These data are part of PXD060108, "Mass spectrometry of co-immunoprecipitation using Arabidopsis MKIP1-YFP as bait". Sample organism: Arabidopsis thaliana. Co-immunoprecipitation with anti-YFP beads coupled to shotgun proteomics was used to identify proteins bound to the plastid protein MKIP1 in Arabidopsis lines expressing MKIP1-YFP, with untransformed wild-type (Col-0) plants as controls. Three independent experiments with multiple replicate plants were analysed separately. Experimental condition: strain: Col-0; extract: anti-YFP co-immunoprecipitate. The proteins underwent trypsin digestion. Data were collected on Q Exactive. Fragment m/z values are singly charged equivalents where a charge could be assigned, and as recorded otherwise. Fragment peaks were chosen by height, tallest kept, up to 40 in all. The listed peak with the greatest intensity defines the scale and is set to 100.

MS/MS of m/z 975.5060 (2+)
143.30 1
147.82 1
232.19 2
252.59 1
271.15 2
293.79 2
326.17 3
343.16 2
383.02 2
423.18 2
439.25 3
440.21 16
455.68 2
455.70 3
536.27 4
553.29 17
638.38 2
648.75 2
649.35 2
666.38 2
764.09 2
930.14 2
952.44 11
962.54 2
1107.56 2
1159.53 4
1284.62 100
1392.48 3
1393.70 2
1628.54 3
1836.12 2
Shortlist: {"NPLDLLPPSPMVLDDWK": 0.60}
Observed mass: 1948.997 Da
Ions assigned: int. PLD = 326.17; b(4)-NH3+ = 423.18; int. PLDL = 439.25; b(4)+ = 440.21; b(5)-NH3+ = 536.27; b(5)+ = 553.29; b(6)-NH3+ = 649.35; b(6)+ = 666.38; y(11)+ = 1284.62